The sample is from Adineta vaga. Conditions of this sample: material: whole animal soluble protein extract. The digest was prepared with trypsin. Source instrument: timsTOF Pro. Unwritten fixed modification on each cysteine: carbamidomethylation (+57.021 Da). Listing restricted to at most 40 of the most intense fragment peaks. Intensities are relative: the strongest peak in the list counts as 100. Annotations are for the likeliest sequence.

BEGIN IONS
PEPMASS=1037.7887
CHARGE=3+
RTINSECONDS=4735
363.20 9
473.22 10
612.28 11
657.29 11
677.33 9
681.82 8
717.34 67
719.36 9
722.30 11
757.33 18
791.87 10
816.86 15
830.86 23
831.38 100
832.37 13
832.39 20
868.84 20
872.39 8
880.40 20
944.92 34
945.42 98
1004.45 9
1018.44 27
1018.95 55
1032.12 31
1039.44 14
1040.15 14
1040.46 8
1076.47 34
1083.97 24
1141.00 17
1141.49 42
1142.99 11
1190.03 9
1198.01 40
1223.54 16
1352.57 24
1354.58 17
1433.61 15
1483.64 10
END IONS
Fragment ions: 473.22 y(8)++, 657.29 b(11)++, 717.34 y(6), 757.33 b(13)++, 830.86 b(14)++, 831.38 y(7), 880.40 b(15)++, 944.92 b(16)++, 945.42 y(8), 1018.44 b(17)++, 1018.95 b(17)++ iso1, 1032.12 p-NH3+++, 1076.47 y(9), 1083.97 b(18)++, 1141.00 b(19)++, 1141.49 b(19)++ iso1, 1198.01 b(20)++, 1223.54 y(10), 1352.57 y(11)
Candidate peptides:
1. FVSS[+27.9949]YEDARTEEAFVEFMNNPEEQSK	0.10
2. FVS[+27.9949]SYEDARTEEAFVEFMNNPEEQSK	0.10
3. FVSSYEDART[+27.9949]EEAFVEFMNNPEEQSK	0.10
4. something unlisted	0.70
Precursor neutral mass: 3110.344 Da